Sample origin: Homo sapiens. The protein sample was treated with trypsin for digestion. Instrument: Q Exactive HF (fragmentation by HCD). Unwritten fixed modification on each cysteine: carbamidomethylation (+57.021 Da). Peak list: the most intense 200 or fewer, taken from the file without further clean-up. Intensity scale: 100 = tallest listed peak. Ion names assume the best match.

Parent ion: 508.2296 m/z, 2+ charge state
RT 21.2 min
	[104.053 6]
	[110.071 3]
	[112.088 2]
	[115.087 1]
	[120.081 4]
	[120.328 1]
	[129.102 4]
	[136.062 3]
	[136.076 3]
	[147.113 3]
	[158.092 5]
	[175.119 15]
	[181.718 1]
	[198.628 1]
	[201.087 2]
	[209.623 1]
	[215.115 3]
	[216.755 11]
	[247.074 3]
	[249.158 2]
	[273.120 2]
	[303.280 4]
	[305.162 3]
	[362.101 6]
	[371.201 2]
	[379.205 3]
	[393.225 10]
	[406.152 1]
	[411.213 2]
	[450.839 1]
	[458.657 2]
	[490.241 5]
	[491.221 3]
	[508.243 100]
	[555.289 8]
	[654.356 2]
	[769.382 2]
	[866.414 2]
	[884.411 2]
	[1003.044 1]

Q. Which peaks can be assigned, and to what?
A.
- 147.113: y1 +K
- 371.201: y3 +HS
- 555.289: y5 +PS
- 654.356: y6 +V
- 769.382: y7 +D
- 884.411: y8 +D
- 247.074: b2 +MD
- 362.101: b3 +D
- 129.102: y1-H2O
- 104.053: M immonium
- 110.071: H immonium

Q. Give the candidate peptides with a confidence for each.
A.
1. MDDVPSHSK [0.99]

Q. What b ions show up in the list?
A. b2 and b3.

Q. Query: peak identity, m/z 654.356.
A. The identity of the m/z 654.356 peak is y6: the last 6 residues (VPSHSK), charge 1+.

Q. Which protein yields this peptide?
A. DmX-like protein 2 (DMXL2, Q8TDJ6), residues 1931 to 1939.

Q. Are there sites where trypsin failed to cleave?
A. No site was missed.